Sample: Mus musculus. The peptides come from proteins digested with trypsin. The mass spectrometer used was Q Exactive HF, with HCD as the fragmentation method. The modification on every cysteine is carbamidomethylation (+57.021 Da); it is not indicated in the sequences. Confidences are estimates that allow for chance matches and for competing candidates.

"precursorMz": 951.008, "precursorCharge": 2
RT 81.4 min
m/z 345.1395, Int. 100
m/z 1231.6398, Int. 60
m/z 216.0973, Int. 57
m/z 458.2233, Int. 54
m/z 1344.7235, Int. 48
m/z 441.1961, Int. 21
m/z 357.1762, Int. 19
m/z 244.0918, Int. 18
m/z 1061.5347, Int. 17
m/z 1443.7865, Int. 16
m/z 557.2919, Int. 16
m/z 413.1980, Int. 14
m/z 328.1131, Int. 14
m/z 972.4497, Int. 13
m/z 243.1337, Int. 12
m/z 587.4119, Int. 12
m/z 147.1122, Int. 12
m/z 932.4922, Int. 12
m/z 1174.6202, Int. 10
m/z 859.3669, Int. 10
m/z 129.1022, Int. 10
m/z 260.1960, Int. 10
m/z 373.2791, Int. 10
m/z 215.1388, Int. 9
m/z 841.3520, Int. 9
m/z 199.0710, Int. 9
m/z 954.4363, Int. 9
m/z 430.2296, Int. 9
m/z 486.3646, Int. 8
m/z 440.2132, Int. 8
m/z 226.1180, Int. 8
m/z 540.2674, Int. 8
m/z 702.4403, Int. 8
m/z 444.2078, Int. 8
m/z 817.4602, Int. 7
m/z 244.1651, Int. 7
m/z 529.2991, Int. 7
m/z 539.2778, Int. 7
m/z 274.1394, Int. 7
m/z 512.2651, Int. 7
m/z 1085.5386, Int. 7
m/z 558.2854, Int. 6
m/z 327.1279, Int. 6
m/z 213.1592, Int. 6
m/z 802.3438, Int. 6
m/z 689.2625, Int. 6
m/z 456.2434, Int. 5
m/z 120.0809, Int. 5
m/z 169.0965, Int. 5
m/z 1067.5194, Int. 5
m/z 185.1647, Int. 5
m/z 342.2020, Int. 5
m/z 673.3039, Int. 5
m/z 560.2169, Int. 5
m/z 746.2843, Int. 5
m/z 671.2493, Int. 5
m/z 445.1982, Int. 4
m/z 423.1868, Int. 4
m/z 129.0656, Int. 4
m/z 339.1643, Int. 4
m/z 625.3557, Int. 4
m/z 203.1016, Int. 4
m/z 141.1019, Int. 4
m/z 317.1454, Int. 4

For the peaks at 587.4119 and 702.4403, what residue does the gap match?
The interval measures 115.0284 and matches aspartate (D), residue mass 115.0269.

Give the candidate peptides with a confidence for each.
TNELVLGLEDDDTLLLK [confident]

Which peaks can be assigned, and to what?
* 129.1022 = y1-18
* 147.1122 = y1
* 185.1647 = int(LV-28)
* 199.0710 = b2-17
* 213.1592 = int(LV)
* 215.1388 = int(TL)
* 216.0973 = b2
* 243.1337 = int(EL)
* 244.0918 = int(NE)
* 260.1960 = y2
* 317.1454 = a3
* 327.1279 = b3-18
* 328.1131 = b3-17
* 339.1643 = int(NEL-18)
* 342.2020 = int(ELV)
* 345.1395 = b3
* 357.1762 = int(NEL)
* 373.2791 = y3
* 430.2296 = a4
* 440.2132 = b4-18
* 441.1961 = b4-17
* 456.2434 = int(NELV)
* 458.2233 = b4
* 486.3646 = y4
* 529.2991 = a5
* 539.2778 = b5-18
* 540.2674 = b5-17
* 557.2919 = b5
* 587.4119 = y5
* 702.4403 = y6
* 817.4602 = y7
* 932.4922 = y8
* 1061.5347 = y9
* 1067.5194 = b10-17
* 1174.6202 = y10
* 1231.6398 = y11
* 1344.7235 = y12
* 1443.7865 = y13